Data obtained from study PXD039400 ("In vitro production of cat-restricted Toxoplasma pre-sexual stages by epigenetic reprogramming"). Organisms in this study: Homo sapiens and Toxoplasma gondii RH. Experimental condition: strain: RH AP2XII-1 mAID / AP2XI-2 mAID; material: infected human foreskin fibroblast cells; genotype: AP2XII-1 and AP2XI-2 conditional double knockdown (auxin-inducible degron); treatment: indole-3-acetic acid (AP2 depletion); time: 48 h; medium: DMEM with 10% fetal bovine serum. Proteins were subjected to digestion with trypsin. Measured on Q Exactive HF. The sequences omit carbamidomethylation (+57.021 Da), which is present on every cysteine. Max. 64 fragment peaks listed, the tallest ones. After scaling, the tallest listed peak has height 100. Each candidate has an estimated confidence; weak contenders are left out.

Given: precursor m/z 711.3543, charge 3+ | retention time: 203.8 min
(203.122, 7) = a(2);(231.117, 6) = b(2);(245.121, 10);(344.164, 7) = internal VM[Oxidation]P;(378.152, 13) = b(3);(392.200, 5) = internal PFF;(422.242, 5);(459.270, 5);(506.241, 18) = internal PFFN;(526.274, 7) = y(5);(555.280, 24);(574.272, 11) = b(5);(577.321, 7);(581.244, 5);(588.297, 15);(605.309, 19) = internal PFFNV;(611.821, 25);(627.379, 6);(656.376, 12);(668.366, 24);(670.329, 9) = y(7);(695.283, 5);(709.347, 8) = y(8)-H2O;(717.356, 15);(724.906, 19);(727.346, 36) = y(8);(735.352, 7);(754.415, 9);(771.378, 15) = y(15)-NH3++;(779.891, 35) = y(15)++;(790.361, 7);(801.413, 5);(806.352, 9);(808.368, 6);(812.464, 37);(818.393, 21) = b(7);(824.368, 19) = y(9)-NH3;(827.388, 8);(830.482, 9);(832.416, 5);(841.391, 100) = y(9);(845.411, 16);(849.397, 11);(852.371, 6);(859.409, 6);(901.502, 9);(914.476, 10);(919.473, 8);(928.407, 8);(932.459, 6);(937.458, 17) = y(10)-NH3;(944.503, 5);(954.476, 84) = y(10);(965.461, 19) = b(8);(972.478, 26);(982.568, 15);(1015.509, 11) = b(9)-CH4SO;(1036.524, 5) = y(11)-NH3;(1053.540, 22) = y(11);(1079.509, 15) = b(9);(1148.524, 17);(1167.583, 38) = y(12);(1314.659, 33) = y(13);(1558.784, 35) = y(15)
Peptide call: MVM[Oxidation]PVPFFNVINGGSHAGNK (prob. 0.75); alternatively M[Oxidation]VMPVPFFNVINGGSHAGNK (prob. 0.20)
Positional isomers that this scan does not fully resolve.
Source protein: Enolase 2 (ENO2, Q9BPL7)
Protein's organism: Toxoplasma gondii
Neutral mass: 2131.041 Da